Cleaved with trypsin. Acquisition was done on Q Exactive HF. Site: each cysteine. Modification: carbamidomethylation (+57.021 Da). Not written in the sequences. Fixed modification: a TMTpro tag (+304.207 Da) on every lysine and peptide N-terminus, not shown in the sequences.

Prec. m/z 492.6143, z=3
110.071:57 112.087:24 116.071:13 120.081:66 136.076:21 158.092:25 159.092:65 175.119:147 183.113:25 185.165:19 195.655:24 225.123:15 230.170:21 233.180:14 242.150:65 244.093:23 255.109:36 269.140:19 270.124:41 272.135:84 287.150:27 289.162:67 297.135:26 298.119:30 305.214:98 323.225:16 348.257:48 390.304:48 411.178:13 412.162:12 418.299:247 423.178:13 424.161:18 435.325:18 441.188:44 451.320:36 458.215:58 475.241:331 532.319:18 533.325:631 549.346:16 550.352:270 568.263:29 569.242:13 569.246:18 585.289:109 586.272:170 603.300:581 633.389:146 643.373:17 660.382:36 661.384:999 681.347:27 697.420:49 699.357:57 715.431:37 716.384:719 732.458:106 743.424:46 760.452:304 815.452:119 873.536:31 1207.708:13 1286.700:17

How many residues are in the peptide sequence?
It has 9 residues.

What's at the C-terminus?
Residue: arginine (R).

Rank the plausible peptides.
{"LDQVLQWNR": 0.99}

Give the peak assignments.
175.119 = y(1), 289.162 = y(2), 475.241 = y(3), 603.300 = y(4), 716.384 = y(5), 815.452 = y(6), 418.299 = b(1), 533.325 = b(2), 661.384 = b(3), 760.452 = b(4), 873.536 = b(5), 158.092 = y(1)-NH3, 272.135 = y(2)-NH3, 458.215 = y(3)-NH3, 585.289 = y(4)-H2O, 586.272 = y(4)-NH3, 699.357 = y(5)-NH3, 643.373 = b(3)-H2O, 743.424 = b(4)-NH3, 390.304 = a(1), 633.389 = a(3), 732.458 = a(4), 242.150 = int. LQ, 244.093 = int. DQ, 112.087 = imm(R-NH3), 159.092 = imm(W), 305.214 = cleaved tag

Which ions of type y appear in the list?
y1, y2, y3, y4, y5 and y6.